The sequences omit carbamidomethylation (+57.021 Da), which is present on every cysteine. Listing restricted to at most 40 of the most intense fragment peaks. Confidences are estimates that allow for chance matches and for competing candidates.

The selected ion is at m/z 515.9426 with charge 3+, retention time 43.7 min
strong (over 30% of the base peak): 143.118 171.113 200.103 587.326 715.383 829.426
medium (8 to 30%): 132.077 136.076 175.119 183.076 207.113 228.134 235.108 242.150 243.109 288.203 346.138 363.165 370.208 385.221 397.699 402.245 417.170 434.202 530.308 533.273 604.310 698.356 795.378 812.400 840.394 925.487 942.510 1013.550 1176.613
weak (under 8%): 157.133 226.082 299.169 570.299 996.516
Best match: AVAQYAINQGQNLR - 99%
Formula: C66H108N22O21
Mass error: +0.0 ppm
Explained intensity: 89%
Source protein: ABC transporter substrate-binding protein/permease (IGS65_004085, A0AAX1K5A2)
Taxon: Streptococcus mutans
Residues whose order the peaks leave open: A1-V2
Fragment ions:
* 175.119 = y1
* 288.203 = y2
* 402.245 = y3
* 530.308 = y4
* 587.326 = y5
* 715.383 = y6
* 829.426 = y7
* 942.510 = y8
* 1013.550 = y9
* 1176.613 = y10
* 171.113 = b2
* 242.150 = b3
* 370.208 = b4
* 533.273 = b5
* 604.310 = b6
* 385.221 = y3-NH3
* 570.299 = y5-NH3
* 698.356 = y6-NH3
* 812.400 = y7-NH3
* 925.487 = y8-NH3
* 996.516 = y9-NH3
* 143.118 = a2
* 200.103 = int AQ
* 207.113 = int YA-CO
* 228.134 = int IN
* 235.108 = int YA
* 243.109 = int NQ
* 299.169 = int VAQ
* 363.165 = int AQY
* 434.202 = int AQYA
* 136.076 = immonium Y

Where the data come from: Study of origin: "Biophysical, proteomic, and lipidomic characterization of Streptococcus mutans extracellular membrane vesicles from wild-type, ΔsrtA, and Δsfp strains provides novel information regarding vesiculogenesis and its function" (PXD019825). Source species: Streptococcus mutans serotype C. Conditions of this sample: material: cytoplasmic membrane; medium: Terleckyj defined medium; genotype: srtA deletion. The digest was prepared with trypsin. Instrument | Q Exactive HF.